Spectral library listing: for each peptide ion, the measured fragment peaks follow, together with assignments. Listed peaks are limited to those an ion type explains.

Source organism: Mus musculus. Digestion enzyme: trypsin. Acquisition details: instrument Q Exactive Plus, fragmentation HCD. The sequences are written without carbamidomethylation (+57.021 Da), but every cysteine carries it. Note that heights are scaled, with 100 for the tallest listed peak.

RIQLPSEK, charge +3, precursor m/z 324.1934
70.07 28 imm. P
74.06 4 y1++
84.04 17 imm. E-H2O
84.08 32 imm. K-NH3
86.10 100 imm. L/I
101.07 9 imm. Q
102.06 5 imm. E
112.09 3 imm. R-NH3
129.10 33 y1-H2O
130.09 21 y1-NH3
147.11 34 y1
258.14 10 y2-H2O
270.19 10 b2
363.19 8 y3
370.26 5 a3
398.25 29 b3
460.24 14 y4
Assignment confidence: 0.98

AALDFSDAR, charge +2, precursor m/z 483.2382
86.10 100 imm. L/I
88.04 4 imm. D
115.09 8 a2
120.08 22 imm. F
143.08 6 b2
175.12 10 y1
246.16 11 y2
448.22 4 y4
595.28 10 y5
710.31 13 y6
823.40 5 y7
Assignment confidence: 0.99

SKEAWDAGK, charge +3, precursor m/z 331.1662
74.06 9 y1++
84.04 15 imm. E-H2O
84.08 78 imm. K-NH3
88.04 16 imm. D
102.06 19 imm. E
129.10 100 y1-H2O
130.09 25 y1-NH3
147.11 55 y1
159.09 57 imm. W
186.12 12 y2-H2O
187.09 14 y4-NH3++
204.13 44 y2
216.13 12 b2
275.17 35 y3
327.17 8 b3-H2O
345.18 8 b3
390.20 45 y4
416.21 12 b4
Assignment confidence: 0.99

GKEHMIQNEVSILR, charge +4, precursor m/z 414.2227
158.09 13 y1-NH3
175.12 71 y1
271.18 12 y2-NH3
288.20 40 y2
401.29 13 y3
469.73 6 b8++
488.32 100 y4
583.26 6 b5
587.39 14 y5
696.35 8 b6
824.41 5 b7
Assignment confidence: 0.99

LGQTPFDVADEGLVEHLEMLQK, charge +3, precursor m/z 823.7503
171.11 27 b2
186.09 20 int. GQ
212.10 23 int. QT-H2O
217.13 37 int. PF-CO
230.11 20 int. QT
245.13 19 int. PF
257.16 17 y2-H2O
258.14 26 y2-NH3
269.12 18 int. GQT-H2O
271.18 14 a3
275.17 25 y2
287.13 31 int. GQT
299.17 67 b3
360.15 100 int. PFD
382.21 21 b4-H2O
388.25 19 y3
400.22 39 b4
459.22 31 int. PFDV
461.20 11 int. TPFD
502.26 10 y4-NH3
519.30 22 y4
530.26 14 int. PFDVA
645.28 27 int. PFDVAD
648.34 23 y5
761.43 24 y6
806.41 16 y14++
855.93 11 y15++
898.48 37 y7
913.45 12 y16++
986.99 11 y17++
1009.51 9 y8-H2O
1027.52 44 y8
1035.52 43 y18++
1086.04 9 y19++
1126.59 38 y9
1239.68 12 y10
1296.70 41 y11
1425.74 21 y12
1540.77 31 y13
1611.81 35 y14
1710.87 10 y15
1825.90 10 y16
Assignment confidence: 0.99